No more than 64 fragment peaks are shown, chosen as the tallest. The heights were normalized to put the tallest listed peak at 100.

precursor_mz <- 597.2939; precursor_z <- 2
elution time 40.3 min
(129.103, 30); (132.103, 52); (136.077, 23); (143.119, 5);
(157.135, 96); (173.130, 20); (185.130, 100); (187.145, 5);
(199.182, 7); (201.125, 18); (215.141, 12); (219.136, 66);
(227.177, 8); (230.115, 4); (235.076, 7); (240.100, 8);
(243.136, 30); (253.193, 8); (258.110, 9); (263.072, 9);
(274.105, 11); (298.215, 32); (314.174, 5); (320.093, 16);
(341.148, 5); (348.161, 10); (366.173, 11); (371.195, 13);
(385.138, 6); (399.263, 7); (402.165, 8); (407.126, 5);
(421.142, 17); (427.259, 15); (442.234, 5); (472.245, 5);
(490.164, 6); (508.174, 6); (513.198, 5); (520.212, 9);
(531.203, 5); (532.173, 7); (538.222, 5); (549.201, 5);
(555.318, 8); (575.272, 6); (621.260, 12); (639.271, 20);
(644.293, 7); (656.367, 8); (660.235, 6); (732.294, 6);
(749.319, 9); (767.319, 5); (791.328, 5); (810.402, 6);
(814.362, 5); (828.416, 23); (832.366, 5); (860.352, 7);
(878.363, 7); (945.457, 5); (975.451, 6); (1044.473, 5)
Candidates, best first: {"ALLEQTGDM[Oxidation]SL": "99%"}
Modifications: oxidation on M9 | Taxon: Homo sapiens | Precursor neutral mass: 1192.573 Da
Marked peaks:
mz,ion
132.103,y1
157.135,a2
185.130,b2
199.182,internal LL-CO
201.125,y2-H2O
215.141,internal LE-CO
219.136,y2
227.177,internal LL
230.115,internal QT
235.076,internal M[Oxidation]S
240.100,internal EQ-H2O
243.136,internal LE
258.110,internal EQ
263.072,internal DM[Oxidation]
274.105,internal TGD
298.215,b3
320.093,internal GDM[Oxidation]
348.161,y3-H2O
366.173,y3
371.195,internal LEQ
399.263,a4
402.165,internal QTGD
407.126,internal GDM[Oxidation]S
421.142,internal TGDM[Oxidation]
427.259,b4
472.245,internal LEQT
520.212,y5-H2O
538.222,y5
555.318,b5
575.272,y6-CH4SO
621.260,y6-H2O
639.271,y6
656.367,b6
749.319,y7-H2O
810.402,b8-H2O
828.416,b8
878.363,y8-H2O
945.457,y9-CH4SO
975.451,b9
1044.473,b10-H2O

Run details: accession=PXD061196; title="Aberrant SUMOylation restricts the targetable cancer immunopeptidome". Source organism: Homo sapiens. Sample conditions: strain: Karpas-1106P; material: cells (cell line); health: primary mediastinal large B-cell lymphoma; extract: HLA class-I bound peptides (W6/32 immunopurification). Peptides analyzed as is, no protease digest. Instrument: Q Exactive, HCD.